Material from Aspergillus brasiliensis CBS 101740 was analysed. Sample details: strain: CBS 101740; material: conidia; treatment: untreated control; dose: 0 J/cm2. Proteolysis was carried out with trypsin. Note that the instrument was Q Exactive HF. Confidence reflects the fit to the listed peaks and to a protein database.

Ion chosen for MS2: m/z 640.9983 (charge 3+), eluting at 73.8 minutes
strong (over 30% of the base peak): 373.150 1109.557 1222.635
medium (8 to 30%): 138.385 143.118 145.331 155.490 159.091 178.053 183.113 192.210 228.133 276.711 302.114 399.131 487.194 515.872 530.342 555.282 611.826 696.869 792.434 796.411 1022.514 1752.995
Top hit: INDWAVISTEFDKLNR [good]
Modified residues: none
Formula: C86H133N23O27
Calculated monoisotopic mass: 1919.9741 Da
Bonds covered: 7 of 15
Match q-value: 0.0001
From protein: Eukaryotic translation initiation factor 3 subunit C (NIP1, A0A1L9UYV2)
Location: 104-119
Observed mass: 1919.973 Da
Order taken from the database: I1-N2, D3-W4, A5-V6, T9-E10, F11-D12, K13-R16
Assigned peaks: y4 = 530.342, y6 = 792.434, y8 = 1022.514, y9 = 1109.557, y9++ = 555.282, y10 = 1222.635, y10++ = 611.826, y12++ = 696.869, b2 = 228.133, internal-DW = 302.114, internal-DWA = 373.150, internal-NDWA = 487.194, imm. W = 159.091